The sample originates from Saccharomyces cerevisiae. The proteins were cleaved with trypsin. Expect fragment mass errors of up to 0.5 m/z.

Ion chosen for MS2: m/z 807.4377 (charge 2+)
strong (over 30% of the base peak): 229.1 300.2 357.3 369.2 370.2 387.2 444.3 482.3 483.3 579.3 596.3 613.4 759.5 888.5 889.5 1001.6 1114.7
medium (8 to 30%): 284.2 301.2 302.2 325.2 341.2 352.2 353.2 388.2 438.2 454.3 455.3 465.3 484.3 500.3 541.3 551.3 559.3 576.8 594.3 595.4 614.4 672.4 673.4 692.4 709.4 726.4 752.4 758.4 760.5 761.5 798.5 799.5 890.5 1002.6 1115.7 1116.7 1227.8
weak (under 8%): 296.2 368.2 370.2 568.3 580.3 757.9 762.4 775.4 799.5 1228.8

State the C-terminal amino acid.
Lysine, written K.

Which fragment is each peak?
| m/z | ion |
|---|---|
| 229.1 | b2 |
| 300.2 | b3 |
| 357.3 | y3 |
| 369.2 | b4-H2O |
| 370.2 | b4-NH3 |
| 387.2 | b4 |
| 388.2 | b4 13C |
| 444.3 | y4 |
| 482.3 | b5-H2O |
| 483.3 | b5-H2O 13C |
| 500.3 | b5 |
| 541.3 | y5-H2O |
| 559.3 | y5 |
| 595.4 | b6-H2O |
| 596.3 | b6-NH3 |
| 613.4 | b6 |
| 614.4 | b6 13C |
| 672.4 | y6 |
| 709.4 | b7-NH3 |
| 726.4 | b7 |
| 759.5 | y7 |
| 760.5 | y7 13C |
| 798.5 | parent-H2O(2+) |
| 888.5 | y8 |
| 889.5 | y8 13C |
| 1001.6 | y9 |
| 1002.6 | y9 13C |
| 1114.7 | y10 |
| 1115.7 | y10 13C |
| 1227.8 | y11 |
| 1228.8 | y11 13C |

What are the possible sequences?
NNASIILESLDSPLK
Chance of being right: 99%